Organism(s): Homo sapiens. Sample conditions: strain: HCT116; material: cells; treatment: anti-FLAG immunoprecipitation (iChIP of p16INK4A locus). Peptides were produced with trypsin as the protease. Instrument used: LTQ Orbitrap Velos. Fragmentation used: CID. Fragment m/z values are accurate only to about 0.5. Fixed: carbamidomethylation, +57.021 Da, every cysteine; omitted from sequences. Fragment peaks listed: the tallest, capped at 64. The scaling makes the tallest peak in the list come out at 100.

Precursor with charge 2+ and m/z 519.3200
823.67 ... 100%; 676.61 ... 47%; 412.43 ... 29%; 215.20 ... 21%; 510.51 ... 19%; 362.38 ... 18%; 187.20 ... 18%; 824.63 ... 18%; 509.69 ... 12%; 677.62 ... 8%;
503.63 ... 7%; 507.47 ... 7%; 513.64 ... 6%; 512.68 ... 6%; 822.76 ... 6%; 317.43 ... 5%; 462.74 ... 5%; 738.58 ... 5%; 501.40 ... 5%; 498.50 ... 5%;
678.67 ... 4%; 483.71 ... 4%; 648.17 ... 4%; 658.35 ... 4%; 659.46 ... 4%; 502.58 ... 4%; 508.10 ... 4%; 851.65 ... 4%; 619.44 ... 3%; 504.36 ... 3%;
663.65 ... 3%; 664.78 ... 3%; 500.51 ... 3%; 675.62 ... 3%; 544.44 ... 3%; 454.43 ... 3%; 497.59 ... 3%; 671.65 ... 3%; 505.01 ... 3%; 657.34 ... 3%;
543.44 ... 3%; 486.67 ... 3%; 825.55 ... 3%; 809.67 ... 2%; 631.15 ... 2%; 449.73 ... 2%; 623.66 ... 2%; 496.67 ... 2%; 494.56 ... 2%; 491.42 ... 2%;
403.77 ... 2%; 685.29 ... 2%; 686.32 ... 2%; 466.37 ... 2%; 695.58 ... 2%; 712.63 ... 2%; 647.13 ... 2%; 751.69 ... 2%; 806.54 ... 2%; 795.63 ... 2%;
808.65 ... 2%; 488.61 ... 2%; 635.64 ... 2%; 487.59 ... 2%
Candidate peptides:
- TLFPLIEAK[+6.0201]: 0.90
PTMs: a heavy SILAC label on K9
Formula: C44[13C]6H82N10O13
Error: -0.9 ppm
Bonds covered: 3 of 8
Protein: X-ray repair cross-complementing protein 5 (XRCC5, P13010)
Protein's organism: Homo sapiens
Order not fixed by the main ion series: T1-L2, P4-L5, I6-K9
Annotated peaks: {"y(4)": 466.37, "y(6) +PL": 676.61, "y(7) +F": 823.67, "y(7)++": 412.43, "b(2) +TL": 215.20, "b(3) +F": 362.38, "a(2)": 187.20, "parent-H2O++": 510.51, "y(6) isotope": 677.62, "y(7) isotope": 824.63}